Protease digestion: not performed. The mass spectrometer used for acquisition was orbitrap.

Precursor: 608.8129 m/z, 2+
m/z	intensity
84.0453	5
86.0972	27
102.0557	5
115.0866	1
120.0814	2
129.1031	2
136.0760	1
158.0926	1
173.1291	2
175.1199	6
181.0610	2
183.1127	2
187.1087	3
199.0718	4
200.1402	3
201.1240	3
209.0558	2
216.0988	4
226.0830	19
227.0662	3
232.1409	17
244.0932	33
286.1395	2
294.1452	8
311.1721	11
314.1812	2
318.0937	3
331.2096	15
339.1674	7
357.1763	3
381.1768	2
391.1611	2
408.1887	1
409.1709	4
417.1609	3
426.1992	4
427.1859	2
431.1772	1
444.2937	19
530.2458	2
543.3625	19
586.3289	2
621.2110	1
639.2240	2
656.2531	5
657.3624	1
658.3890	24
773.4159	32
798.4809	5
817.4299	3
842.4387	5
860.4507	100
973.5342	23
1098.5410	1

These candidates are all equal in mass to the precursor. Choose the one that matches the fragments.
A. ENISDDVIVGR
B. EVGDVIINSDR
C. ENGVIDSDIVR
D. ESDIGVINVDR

A: ENISDDVIVGR. For the b and y ions, the match counts are 11 for A, 2 for B, 4 for C and 1 for D.

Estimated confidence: secure, 99%
Peaks accounted for: 175.1199 = y1, 232.1409 = y2, 331.2096 = y3, 444.2937 = y4, 543.3625 = y5, 658.3890 = y6, 773.4159 = y7, 860.4507 = y8, 973.5342 = y9, 244.0932 = b2, 357.1763 = b3, 158.0926 = y1-NH3, 314.1812 = y3-NH3, 842.4387 = y8-H2O, 226.0830 = b2-H2O, 227.0662 = b2-NH3, 339.1674 = b3-H2O, 426.1992 = b4-H2O, 427.1859 = b4-NH3, 656.2531 = b6-H2O, 102.0557 = a1, 216.0988 = a2, 173.1291 = internal IS-CO, 183.1127 = internal IS-H2O, 201.1240 = internal IS, 318.0937 = internal SDD, 417.1609 = internal SDDV, 431.1772 = internal ISDD, 84.0453 = immonium E-H2O, 86.0972 = immonium L/I